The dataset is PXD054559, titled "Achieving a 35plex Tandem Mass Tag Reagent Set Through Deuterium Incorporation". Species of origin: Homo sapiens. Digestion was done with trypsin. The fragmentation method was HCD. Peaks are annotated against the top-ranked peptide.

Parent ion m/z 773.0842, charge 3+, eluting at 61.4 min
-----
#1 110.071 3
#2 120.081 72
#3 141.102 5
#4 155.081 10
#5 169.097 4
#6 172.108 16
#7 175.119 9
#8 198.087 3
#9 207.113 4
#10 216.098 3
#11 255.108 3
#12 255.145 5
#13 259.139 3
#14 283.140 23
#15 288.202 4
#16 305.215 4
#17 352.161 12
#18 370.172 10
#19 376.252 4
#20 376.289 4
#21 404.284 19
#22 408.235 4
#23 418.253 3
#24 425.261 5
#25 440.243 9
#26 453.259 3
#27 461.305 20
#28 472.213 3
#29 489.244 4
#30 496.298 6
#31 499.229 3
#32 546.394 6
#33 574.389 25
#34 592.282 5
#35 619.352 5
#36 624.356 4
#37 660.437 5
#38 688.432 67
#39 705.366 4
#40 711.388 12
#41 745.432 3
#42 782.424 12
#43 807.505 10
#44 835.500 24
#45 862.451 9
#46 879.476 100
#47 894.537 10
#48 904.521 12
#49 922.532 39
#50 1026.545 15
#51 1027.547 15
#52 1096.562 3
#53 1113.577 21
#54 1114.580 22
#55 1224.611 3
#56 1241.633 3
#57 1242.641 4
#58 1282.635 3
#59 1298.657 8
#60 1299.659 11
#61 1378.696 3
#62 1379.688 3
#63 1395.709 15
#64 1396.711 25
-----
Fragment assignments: {"110.071": "immonium H", "120.081": "immonium F", "141.102": "PA-CO internal", "155.081": "PG internal", "169.097": "PA internal", "175.119": "y1", "198.087": "QS-H2O internal", "216.098": "QS internal", "283.140": "PGQ internal", "288.202": "y2", "305.215": "cleaved tag", "370.172": "SPGQ internal", "376.289": "a1", "404.284": "b1", "408.235": "y3-NH3", "425.261": "y3", "440.243": "y8^2", "461.305": "b2", "496.298": "y4", "546.394": "a3", "574.389": "b3", "592.282": "PASQAH internal", "624.356": "y5", "660.437": "a4", "688.432": "b4", "711.388": "y6", "782.424": "y7", "807.505": "a5", "835.500": "b5", "862.451": "y8-NH3", "879.476": "y8", "894.537": "a6", "904.521": "b6-H2O", "922.532": "b6", "1026.545": "y9", "1027.547": "y9 isotope", "1113.577": "y10", "1114.580": "y10 isotope", "1224.611": "y11-NH3", "1241.633": "y11", "1242.641": "y11 isotope", "1298.657": "y12", "1299.659": "y12 isotope", "1378.696": "y13-NH3", "1379.688": "y13-NH3 isotope", "1395.709": "y13", "1396.711": "y13 isotope"}
ID: [TMTpro]-VGLNFSPGQSFPASQAHLR [0.99]
Modifications: a TMTpro tag on the N-terminus; Molecular formula: C98[13C]7H162N28[15N]2O29; Theoretical neutral mass: 2316.2300 Da; Mass error: +0.4 ppm; Intensity explained: 90%; Backbone bonds with an ion: 18 of 18; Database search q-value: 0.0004; Protein match: Alpha-2-macroglobulin (A2M, Q7SIH1); Position in protein: 568-586; Species: Bos taurus; Measured neutral mass: 2316.231 Da; Residues whose order the peaks leave open: none